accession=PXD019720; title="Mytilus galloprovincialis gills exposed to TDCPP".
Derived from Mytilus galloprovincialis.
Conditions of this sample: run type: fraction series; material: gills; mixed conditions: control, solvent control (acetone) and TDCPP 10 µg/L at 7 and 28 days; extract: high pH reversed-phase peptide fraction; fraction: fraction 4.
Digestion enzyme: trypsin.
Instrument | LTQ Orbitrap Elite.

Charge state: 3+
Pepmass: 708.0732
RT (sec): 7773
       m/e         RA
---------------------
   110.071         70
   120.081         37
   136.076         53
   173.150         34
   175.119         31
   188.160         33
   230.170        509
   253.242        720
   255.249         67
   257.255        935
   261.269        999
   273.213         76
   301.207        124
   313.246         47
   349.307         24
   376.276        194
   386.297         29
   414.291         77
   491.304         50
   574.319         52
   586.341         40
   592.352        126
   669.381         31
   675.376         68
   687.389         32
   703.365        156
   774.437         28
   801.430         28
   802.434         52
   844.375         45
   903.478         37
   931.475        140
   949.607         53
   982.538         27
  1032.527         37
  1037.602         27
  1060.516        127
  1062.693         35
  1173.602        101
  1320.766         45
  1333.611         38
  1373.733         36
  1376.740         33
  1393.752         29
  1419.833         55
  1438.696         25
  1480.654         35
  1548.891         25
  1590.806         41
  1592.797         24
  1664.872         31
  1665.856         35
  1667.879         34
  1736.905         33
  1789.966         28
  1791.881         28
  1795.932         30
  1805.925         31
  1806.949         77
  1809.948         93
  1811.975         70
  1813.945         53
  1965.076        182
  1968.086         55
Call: (tmt)-ALC(cam)EVEELK(tmt)TDK(tmt), 99%
Modified residues: a TMT 6/10/11-plex tag on the N-terminus, carbamidomethylation on C3, a TMT 6/10/11-plex tag on K9 and a TMT 6/10/11-plex tag on K12
Theoretical neutral mass: 2121.1960 Da
Precursor error: +0.8 ppm
Bonds covered: 11 of 11
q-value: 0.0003
Observed mass: 2121.198 Da
What each peak is: 376.28 y1 | 491.30 y2 | 592.35 y3 | 949.61 y4 | 1062.69 y5 | 1320.77 y7 | 1419.83 y8 | 1548.89 y9 | 301.21 b1 | 414.29 b2 | 574.32 b3 | 703.37 b4 | 802.43 b5 | 931.48 b6 | 1060.52 b7 | 1173.60 b8 | 273.21 a1 | 386.30 a2 | 774.44 a5 | 903.48 a6 | 1032.53 a7 | 230.17 whole tag